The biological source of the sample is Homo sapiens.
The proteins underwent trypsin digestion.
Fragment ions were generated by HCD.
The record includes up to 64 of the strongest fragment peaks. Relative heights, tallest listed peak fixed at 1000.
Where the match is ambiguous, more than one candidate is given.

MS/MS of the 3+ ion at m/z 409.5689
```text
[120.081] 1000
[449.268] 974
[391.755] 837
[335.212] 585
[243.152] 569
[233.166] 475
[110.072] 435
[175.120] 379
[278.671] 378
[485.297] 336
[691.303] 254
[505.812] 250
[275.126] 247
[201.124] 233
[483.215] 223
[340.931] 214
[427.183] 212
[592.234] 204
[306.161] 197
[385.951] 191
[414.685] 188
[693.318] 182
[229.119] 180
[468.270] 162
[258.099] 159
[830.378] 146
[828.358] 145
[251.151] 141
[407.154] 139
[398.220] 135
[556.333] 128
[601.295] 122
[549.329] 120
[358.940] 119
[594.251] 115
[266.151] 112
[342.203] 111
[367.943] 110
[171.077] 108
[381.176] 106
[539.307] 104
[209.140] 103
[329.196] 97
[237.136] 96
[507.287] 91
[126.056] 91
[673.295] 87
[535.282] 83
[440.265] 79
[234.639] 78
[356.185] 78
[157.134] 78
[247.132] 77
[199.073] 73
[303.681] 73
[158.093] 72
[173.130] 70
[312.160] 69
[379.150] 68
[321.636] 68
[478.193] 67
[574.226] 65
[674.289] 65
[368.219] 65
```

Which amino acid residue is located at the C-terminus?
Arginine (R)

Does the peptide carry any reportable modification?
None to report.

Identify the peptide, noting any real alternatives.
ESLDILAPGRR
Estimated confidence: confident, 99%
Other possibilities: none

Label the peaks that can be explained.
- y1, 175.120
- y4, 485.297
- y4^2, 243.152
- y5, 556.333
- y5^2, 278.671
- y6^2, 335.212
- y7^2, 391.755
- y8^2, 449.268
- y9^2, 505.812
- y10^2, 549.329
- y1-17, 158.093
- y4-17, 468.270
- y4-17^2, 234.639
- y5-17, 539.307
- y8-18^2, 440.265
- b2-18, 199.073
- b3-18, 312.160
- b4-18, 427.183
- SL-28 internal, 173.130
- SL internal, 201.124
- LD internal, 229.119
- LDI internal, 342.203